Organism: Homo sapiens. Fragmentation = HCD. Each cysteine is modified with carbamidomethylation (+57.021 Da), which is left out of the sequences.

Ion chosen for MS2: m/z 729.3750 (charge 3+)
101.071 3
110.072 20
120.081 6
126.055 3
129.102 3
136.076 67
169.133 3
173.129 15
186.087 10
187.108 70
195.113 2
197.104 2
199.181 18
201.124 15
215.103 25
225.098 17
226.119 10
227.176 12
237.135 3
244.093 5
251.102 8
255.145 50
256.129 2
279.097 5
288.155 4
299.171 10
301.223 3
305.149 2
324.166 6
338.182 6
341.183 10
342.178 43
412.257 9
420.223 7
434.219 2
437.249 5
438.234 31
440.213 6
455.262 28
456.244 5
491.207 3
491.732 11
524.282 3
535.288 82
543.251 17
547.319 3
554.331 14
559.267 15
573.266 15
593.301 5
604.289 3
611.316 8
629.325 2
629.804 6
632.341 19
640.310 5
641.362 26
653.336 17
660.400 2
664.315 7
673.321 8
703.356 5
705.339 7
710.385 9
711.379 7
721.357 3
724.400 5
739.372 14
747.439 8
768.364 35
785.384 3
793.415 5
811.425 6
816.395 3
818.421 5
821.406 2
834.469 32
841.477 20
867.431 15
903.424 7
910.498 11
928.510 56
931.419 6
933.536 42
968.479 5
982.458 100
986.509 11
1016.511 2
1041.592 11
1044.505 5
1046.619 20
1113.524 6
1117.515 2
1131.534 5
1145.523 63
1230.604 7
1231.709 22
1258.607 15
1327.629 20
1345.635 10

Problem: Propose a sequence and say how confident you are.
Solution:
1. DVDGRPVQDYLSLSSVLSHV 99%

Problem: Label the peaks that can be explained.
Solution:
- 101.071: Q immonium
- 110.072: H immonium
- 136.076: Y immonium
- 173.129: int. LS-CO
- 187.108: a2
- 197.104: int. SH-CO
- 201.124: int. LS
- 215.103: b2
- 225.098: int. SH
- 237.135: y2-H2O
- 244.093: int. QD
- 251.102: int. DY-CO
- 255.145: y2
- 279.097: int. DY
- 288.155: int. SLS
- 324.166: y3-H2O
- 338.182: int. LSH
- 342.178: y3
- 434.219: b8 2+
- 437.249: y4-H2O
- 440.213: int. PVQD
- 455.262: y4
- 491.732: b9 2+
- 543.251: b5
- 554.331: y5
- 573.266: b10 2+
- 629.804: b11 2+
- 640.310: b6
- 641.362: y6
- 664.315: b12-H2O 2+
- 673.321: b12 2+
- 710.385: y7-H2O
- 711.379: a7
- 721.357: b7-H2O
- 739.372: b7
- 841.477: y8
- 867.431: b8
- 910.498: y9-H2O
- 928.510: y9
- 982.458: b9
- 986.509: y18 2+
- 1041.592: y10
- 1145.523: b10
- 1230.604: a11
- 1258.607: b11
- 1327.629: b12-H2O
- 1345.635: b12

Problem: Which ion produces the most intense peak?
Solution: The ion at m/z 982.458 is b9, corresponding to the first 9 residues (DVDGRPVQD), charge 1+.

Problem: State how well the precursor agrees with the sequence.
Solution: Using the theoretical m/z of 729.3744, one obtains an error of +0.8 ppm.

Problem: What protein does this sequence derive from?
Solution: Dehydrogenase/reductase SDR family member 1 (DHRS1, Q96LJ7), residues 266 to 285.